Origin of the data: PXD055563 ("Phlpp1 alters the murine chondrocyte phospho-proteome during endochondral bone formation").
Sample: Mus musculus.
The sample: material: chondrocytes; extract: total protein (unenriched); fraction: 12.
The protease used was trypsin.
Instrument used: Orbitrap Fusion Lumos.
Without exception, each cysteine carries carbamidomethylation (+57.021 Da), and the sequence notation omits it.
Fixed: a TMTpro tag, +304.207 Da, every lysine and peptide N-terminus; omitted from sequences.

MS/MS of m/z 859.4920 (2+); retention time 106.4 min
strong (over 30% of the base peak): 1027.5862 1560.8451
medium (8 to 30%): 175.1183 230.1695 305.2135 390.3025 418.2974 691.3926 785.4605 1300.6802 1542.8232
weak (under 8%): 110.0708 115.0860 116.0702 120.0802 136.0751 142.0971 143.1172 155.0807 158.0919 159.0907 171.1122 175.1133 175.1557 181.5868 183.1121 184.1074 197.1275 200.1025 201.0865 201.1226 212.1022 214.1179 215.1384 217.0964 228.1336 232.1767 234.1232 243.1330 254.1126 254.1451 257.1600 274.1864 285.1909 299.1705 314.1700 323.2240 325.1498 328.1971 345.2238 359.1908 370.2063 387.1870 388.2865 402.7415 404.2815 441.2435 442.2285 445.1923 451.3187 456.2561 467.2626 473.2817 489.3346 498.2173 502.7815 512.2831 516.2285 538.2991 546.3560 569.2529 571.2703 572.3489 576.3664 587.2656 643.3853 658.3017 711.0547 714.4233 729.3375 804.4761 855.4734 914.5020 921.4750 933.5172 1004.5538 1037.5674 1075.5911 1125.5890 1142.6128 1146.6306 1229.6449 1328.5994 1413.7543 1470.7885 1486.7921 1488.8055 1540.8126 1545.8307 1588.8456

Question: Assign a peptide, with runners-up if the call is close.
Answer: LASDIEAAAVQAVR [99%]

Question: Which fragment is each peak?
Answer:
| m/z | ion |
|---|---|
| 1027.59 | y10 |
| 691.39 | b4 |
| 175.12 | y1 |
| 785.46 | y8 |
| 305.21 | whole tag |
| 1300.68 | y13 |
| 418.30 | b1 |
| 390.30 | a1 |
| 299.17 | AVQ internal |
| 804.48 | b5 |
| 489.33 | b2 |
| 1229.64 | y12 |
| 914.50 | y9 |
| 933.52 | b6 |
| 473.28 | y4 |
| 1004.55 | b7 |
| 643.39 | y6 |
| 158.09 | y1-NH3 |
| 345.22 | y3 |
| 1142.61 | y11 |
| 274.19 | y2 |
| 1075.59 | b8 |
| 714.42 | y7 |
| 257.16 | y2-NH3 |
| 228.13 | VQ internal |
| 1146.63 | b9 |
| 576.37 | b3 |
| 171.11 | AV internal |
| 214.12 | AAA internal |
| 243.13 | IE internal |
| 387.19 | ASDI internal |
| 1125.59 | y11-NH3 |
| 143.12 | AV-CO internal |
| 572.35 | y5 |
| 314.17 | IEA internal |
| 200.10 | QA internal |
| 370.21 | AAVQ internal |
| 328.20 | y3-NH3 |
| 201.09 | EA internal |
| 215.14 | IE-CO internal |
| 456.26 | y4-NH3 |
| 445.19 | SDIE internal |

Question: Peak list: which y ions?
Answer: y1, y2, y3, y4, y5, y6, y7, y8, y9, y10, y11, y12 and y13.

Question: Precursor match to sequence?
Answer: Expected m/z 859.4920; deviation 0.0 ppm.

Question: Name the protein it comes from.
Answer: GDH/6PGL endoplasmic bifunctional protein (H6pd, Q8CFX1), residues 565 to 578.

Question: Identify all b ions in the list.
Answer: b1, b2, b3, b4, b5, b6, b7, b8 and b9.